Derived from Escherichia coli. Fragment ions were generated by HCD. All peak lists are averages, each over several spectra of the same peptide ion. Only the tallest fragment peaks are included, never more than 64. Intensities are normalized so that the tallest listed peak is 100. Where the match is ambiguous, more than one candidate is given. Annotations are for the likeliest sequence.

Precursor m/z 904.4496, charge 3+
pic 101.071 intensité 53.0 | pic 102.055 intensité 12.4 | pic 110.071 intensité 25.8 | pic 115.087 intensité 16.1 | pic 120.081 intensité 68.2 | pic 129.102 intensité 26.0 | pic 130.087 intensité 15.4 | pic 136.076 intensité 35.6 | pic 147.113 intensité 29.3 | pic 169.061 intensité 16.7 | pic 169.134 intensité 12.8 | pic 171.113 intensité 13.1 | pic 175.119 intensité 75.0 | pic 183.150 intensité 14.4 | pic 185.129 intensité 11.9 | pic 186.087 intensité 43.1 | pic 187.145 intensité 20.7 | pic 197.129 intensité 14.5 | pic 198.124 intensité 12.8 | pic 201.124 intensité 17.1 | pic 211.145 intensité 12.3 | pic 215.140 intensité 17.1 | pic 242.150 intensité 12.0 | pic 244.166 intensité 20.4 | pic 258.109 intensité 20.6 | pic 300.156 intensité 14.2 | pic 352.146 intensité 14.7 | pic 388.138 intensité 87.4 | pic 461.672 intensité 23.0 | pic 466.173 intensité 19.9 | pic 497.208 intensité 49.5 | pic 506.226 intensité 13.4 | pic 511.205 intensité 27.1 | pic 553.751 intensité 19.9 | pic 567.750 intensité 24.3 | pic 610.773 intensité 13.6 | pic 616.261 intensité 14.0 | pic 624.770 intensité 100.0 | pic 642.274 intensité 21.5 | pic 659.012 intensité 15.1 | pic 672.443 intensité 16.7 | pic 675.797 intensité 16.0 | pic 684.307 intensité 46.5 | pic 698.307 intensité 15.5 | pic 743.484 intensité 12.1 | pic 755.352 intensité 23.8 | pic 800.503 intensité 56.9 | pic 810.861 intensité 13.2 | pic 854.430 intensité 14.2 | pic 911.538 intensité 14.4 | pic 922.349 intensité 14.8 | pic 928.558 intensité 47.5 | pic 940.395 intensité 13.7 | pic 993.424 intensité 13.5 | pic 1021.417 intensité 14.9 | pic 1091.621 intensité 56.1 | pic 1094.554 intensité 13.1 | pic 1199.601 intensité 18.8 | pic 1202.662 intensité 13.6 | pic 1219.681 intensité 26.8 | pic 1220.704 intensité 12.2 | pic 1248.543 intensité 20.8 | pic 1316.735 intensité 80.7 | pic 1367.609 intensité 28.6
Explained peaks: 101.071 = imm Q; 120.081 = imm F; 136.076 = imm Y; 169.061 = b2-NH3; 175.119 = y1; 186.087 = b2; 672.443 = y6; 743.484 = y7; 800.503 = y8; 911.538 = y9-NH3; 922.349 = b8; 928.558 = y9; 993.424 = a9; 1021.417 = b9; 1091.621 = y10; 1199.601 = y21++; 1202.662 = y11-NH3; 1219.681 = y11; 1220.704 = y11 isotope; 1248.543 = b11; 1316.735 = y12
Sequences that fit:
* GQQPNPDFVLNFPQYQGASILLAR + a potassium ion in place of a proton (+37.956 Da) (site open) (confidence 99%)
Species: Escherichia coli